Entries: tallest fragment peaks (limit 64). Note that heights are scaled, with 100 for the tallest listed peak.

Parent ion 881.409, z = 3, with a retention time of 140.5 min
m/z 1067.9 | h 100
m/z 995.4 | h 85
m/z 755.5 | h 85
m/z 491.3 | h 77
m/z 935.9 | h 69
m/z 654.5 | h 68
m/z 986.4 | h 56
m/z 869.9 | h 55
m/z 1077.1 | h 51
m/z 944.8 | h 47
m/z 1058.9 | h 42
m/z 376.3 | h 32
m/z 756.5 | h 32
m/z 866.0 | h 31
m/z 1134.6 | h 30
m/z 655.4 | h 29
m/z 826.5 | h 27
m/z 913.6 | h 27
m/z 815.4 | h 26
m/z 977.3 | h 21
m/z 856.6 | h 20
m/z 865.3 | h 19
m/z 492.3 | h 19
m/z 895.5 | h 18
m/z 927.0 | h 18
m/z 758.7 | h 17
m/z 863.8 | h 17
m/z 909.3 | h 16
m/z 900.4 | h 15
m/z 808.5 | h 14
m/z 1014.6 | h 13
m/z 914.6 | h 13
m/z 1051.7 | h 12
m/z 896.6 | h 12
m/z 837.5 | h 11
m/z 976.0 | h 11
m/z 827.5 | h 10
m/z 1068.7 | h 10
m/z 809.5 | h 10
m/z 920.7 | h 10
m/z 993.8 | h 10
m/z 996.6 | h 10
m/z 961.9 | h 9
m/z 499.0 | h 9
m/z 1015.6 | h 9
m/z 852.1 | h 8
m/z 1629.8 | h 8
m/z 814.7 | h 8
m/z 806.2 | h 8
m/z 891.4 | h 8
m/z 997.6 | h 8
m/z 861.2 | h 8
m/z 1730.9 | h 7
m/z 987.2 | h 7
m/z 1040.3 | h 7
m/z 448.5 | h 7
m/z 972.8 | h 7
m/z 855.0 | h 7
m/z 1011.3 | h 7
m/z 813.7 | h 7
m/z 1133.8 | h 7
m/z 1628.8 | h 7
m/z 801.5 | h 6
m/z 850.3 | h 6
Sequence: DAEAHPWLSDYDDLTSATYDK(+229.16)
Probability: 0.99
Molecular formula: C114[13C]4H169N26[15N]O42
Calculated monoisotopic mass: 2641.2023 Da
Cleavages seen: 8 of 20
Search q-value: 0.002
Residues the ladder does not order: D1-D13
Peak identities: y1 = 376.3 | y2 = 491.3 | y2+i = 492.3 | y3 = 654.5 | y3+i = 655.4 | y4 = 755.5 | y4+i = 756.5 | b13²⁺ = 758.7 | y5-H2O = 808.5 | y5 = 826.5 | y5+i = 827.5 | b15-H2O²⁺ = 856.6 | b15²⁺ = 865.3 | y6-H2O = 895.5 | y6-H2O+i = 896.6 | b16²⁺ = 909.3 | y6 = 913.6 | y6+i = 914.6 | b17²⁺ = 944.8 | b18²⁺ = 995.4 | y7 = 1014.6 | y7+i = 1015.6 | b20²⁺ = 1133.8 | b14 = 1628.8 | b14+i = 1629.8

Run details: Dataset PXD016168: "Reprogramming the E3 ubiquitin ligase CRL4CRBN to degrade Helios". Species of origin: Homo sapiens. Sample conditions: run type: fraction series; strain: Jurkat; material: cells; health: T-cell acute lymphoblastic leukemia cell line; time: 4 hours; tmt channels: vehicle (DMSO) x3, ALV1 1 µM, ALV2 1 µM; fraction: 20. enzyme=trypsin. Setup: Orbitrap Fusion Lumos, CID. Fragments were measured at unit resolution, so match them within 0.5 m/z.